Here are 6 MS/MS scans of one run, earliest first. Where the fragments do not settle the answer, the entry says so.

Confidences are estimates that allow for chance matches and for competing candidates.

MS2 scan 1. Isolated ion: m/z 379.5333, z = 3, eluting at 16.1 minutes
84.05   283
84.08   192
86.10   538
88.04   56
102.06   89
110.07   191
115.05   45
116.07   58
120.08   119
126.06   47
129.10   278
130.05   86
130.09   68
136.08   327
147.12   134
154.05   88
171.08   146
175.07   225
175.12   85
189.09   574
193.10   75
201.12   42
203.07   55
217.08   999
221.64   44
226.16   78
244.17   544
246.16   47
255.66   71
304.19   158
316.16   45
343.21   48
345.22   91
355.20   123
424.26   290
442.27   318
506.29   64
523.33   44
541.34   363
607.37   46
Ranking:
* STEPDPHVVR, tentative, 50%
Fragment assignments: immonium E-H2O = 84.05; immonium D = 88.04; immonium E = 102.06; immonium H = 110.07; b2-H2O = 171.08; y1 = 175.12; b2 = 189.09; y4 2+ = 255.66; y5 2+ = 304.19; y5 = 607.37

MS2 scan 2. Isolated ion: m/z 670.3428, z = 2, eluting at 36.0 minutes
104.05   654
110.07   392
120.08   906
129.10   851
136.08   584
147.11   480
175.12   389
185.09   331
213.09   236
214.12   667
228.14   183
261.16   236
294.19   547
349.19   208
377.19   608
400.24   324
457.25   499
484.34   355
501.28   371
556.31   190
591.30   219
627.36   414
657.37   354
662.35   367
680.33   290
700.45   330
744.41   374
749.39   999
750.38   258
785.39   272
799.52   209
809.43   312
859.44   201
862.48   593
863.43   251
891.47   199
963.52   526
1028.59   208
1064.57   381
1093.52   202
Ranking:
* SGMTTLSAELSSR, firm, 99%
Modifications: none
Theoretical neutral mass: 1338.6449 Da
Cleavages seen: 8 of 12
Termini: one end was not made by the enzyme
Fragment assignments: immonium M = 104.05; y1 = 175.12; y3 = 349.19; y5 = 591.30; y6 = 662.35; y7 = 749.39; y8 = 862.48; y9 = 963.52; y10 = 1064.57

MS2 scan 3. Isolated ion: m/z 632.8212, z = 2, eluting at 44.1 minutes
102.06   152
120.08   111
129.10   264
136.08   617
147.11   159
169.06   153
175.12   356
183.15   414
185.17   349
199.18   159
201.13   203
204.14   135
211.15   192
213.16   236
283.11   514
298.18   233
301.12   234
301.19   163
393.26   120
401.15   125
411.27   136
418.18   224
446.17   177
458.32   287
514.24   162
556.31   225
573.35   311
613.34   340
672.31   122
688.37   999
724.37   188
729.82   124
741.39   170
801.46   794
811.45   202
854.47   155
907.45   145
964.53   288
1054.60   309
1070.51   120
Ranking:
* EGNYLDDALVR, firm, 99%
Modifications: none
Theoretical neutral mass: 1263.6095 Da
Cleavages seen: 6 of 10
Termini: one end was not made by the enzyme
Fragment assignments: a1 = 102.06; immonium Y = 136.08; b2-H2O = 169.06; y1 = 175.12; int(LV-CO) = 185.17; int(LV) = 213.16; b3-H2O = 283.11; b3 = 301.12; b4-H2O = 446.17; y4 = 458.32; y5-NH3 = 556.31; y5 = 573.35; y6 = 688.37; y7 = 801.46; y8 = 964.53

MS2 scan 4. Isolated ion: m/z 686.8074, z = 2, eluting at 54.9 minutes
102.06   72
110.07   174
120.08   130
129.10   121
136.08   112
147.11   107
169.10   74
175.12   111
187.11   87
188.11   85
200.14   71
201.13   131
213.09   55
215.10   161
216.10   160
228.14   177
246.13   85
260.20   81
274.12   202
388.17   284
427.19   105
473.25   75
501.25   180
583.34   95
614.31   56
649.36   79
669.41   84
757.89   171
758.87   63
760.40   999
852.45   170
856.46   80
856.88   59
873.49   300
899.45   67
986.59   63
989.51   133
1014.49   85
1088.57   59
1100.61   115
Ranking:
* DNEDSYMLVMR, fair, 75%
Fragment assignments: immonium E = 102.06; immonium Y = 136.08; y1 = 175.12; y5 = 649.36; y7 = 899.45; y8 = 1014.49

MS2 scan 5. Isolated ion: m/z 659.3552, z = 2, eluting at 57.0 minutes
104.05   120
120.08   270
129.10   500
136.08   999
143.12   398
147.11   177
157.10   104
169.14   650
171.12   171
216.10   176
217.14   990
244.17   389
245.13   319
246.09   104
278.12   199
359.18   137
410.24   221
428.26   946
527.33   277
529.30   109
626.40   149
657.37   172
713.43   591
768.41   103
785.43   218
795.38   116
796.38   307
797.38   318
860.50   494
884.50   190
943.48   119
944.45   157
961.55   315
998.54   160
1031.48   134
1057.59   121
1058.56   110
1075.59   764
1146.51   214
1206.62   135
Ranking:
* GVYNVQYSFIK, good, 95%
Modifications: none
Theoretical neutral mass: 1316.6765 Da
Cleavages seen: 6 of 10
Termini: one end was not made by the enzyme
Fragment assignments: immonium F = 120.08; a2 = 129.10; immonium Y = 136.08; y1 = 147.11; b2 = 157.10; y5 = 657.37; y6-NH3 = 768.41; y6 = 785.43; y7 = 884.50; y8 = 998.54

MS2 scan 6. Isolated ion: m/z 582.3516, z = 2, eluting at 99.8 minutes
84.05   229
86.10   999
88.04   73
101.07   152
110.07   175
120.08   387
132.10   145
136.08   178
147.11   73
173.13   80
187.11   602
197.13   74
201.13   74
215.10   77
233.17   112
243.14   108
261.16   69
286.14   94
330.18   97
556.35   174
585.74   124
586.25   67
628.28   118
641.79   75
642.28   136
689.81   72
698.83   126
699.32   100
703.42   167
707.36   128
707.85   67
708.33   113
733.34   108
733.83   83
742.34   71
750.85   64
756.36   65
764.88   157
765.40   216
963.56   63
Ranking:
* VTFLFPIQAK, tentative, 55%
Fragment assignments: immonium Q-NH3 = 84.05; immonium L/I = 86.10; immonium Q = 101.07; immonium F = 120.08; y1 = 147.11; a2 = 173.13; b2 = 201.13; b3-H2O = 330.18; y5 = 556.35; y6 = 703.42; y8 = 963.56

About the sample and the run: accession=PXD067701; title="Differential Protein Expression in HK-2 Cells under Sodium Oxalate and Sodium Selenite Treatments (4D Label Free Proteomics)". The analysed material came from Homo sapiens. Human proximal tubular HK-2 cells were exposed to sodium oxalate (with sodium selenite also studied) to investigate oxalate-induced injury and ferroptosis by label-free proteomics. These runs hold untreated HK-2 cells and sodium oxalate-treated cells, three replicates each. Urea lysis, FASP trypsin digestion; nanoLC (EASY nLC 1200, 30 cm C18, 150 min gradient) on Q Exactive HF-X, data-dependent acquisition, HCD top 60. Sample details: strain: HK-2; material: cells; treatment: sodium oxalate. The peptides come from proteins digested with trypsin. Precursors were fragmented using HCD.